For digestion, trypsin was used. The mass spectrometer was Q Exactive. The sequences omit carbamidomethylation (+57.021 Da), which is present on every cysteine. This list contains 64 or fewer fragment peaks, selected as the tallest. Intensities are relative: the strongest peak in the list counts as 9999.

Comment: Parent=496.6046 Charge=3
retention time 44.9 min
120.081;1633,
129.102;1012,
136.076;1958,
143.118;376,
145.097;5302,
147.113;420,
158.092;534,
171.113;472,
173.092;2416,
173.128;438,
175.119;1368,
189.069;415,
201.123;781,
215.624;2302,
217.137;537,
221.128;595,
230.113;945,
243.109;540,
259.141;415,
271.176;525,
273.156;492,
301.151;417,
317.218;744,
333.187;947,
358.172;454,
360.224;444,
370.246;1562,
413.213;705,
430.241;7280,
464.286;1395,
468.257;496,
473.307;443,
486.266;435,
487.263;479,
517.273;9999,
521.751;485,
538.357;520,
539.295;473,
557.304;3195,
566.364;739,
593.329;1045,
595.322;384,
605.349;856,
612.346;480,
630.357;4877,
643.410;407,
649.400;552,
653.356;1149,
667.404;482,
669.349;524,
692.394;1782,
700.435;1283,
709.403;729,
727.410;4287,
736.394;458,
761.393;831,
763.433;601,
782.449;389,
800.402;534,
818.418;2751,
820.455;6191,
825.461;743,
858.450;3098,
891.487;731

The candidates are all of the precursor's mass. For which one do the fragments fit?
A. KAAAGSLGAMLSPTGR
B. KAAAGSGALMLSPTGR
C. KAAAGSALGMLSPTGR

The answer is KAAAGSALGMLSPTGR, option C. Tally of matched b and y ions: 12 for A, 12 for B and 14 for C.

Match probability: 99%
Fragment ions:
* 517.273 = y_5
* 430.241 = y_4
* 630.357 = y_6
* 727.410 = b_9
* 557.304 = b_7
* 858.450 = b_10
* 818.418 = y_8
* 215.624 = y_4²⁺
* 175.119 = y_1
* 653.356 = b_8-NH3
* 333.187 = y_3
* 761.393 = y_7
* 201.123 = LS internal
* 709.403 = b_9-H2O
* 413.213 = y_4-NH3
* 158.092 = y_1-NH3
* 800.402 = y_8-H2O
* 271.176 = b_3
* 468.257 = b_6-H2O
* 612.346 = y_6-H2O
* 539.295 = b_7-H2O
* 171.113 = LG internal
* 173.128 = LS-CO internal
* 486.266 = b_6
* 259.141 = y_5²⁺
* 189.069 = GM internal
* 143.118 = LG-CO internal